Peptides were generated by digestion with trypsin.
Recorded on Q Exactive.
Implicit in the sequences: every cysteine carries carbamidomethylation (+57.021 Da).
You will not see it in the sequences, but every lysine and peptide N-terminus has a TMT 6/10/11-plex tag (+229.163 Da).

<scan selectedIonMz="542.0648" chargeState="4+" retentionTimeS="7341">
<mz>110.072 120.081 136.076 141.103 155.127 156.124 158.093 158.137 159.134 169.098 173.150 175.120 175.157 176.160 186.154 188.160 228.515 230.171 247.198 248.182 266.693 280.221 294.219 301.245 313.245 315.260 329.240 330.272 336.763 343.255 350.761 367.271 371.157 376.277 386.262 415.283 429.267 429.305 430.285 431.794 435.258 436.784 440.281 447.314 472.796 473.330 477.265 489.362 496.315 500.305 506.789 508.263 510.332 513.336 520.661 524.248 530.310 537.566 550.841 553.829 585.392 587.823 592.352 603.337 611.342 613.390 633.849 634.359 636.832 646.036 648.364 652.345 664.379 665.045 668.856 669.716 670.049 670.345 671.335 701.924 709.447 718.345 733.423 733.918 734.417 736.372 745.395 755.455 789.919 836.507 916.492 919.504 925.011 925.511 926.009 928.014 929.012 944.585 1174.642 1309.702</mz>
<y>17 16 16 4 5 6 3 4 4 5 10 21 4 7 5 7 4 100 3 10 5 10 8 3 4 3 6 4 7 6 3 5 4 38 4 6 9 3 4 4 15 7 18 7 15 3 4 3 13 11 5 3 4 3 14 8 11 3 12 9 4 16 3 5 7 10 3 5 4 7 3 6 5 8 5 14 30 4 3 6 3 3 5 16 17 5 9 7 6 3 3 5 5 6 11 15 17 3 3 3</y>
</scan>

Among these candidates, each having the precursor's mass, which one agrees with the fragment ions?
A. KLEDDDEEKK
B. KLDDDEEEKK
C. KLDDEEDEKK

Candidate A.

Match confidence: 99%
Ion assignments: 230.171: cleaved tag, 294.219: b1++, 350.761: b2++, 367.271: y2++, 376.277: y1, 415.283: b3++, 431.794: y3++, 472.796: b4++, 496.315: y4++, 530.310: b5++, 537.566: prec-H2O++++, 553.829: y5++, 587.823: b6++, 611.342: y6++, 652.345: b7++, 668.856: y7++, 789.919: y9++, 944.585: b4, 1174.642: b6